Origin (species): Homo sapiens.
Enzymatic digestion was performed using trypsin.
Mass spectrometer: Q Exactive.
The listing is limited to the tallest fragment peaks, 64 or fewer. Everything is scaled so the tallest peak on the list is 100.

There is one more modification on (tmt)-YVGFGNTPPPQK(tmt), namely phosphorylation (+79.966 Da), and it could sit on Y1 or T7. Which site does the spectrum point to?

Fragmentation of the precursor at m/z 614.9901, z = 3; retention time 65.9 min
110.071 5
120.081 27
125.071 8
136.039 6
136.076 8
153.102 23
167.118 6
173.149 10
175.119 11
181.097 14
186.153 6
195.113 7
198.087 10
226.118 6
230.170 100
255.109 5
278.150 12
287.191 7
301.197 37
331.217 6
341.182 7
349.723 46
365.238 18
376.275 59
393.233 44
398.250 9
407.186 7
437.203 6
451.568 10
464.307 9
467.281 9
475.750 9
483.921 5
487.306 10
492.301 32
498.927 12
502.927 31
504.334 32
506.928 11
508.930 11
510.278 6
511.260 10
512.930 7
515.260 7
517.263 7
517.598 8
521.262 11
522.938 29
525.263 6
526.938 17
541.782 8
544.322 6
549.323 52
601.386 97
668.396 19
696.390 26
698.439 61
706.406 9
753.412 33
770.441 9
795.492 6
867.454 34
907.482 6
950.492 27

The modification is located at T7, i.e. (tmt)-YVGFGNT(ph)PPPQK(tmt). With the modification on T7 there is a fit to b1 at 393.233, b3 at 549.323 and b6 at 867.454; with it on Y1 there is not.

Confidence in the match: secure, 99%
Peak assignments: {"cleaved tag": 230.170, "y3": 601.386, "y4": 698.439, "y1": 376.275, "b3": 549.323, "y4²⁺": 349.723, "b1": 393.233, "y3²⁺": 301.197, "b6": 867.454, "b5": 753.412, "b2": 492.301, "y2": 504.334, "imm F": 120.081, "b7-H3PO4": 950.492, "b4": 696.390, "a4": 668.396, "a1": 365.238, "y2-NH3": 487.306, "y5²⁺": 398.250, "a2": 464.307, "imm Y": 136.076, "internal-PP": 195.113, "internal-PP-CO": 167.118, "internal-PQ": 226.118, "y5": 795.492}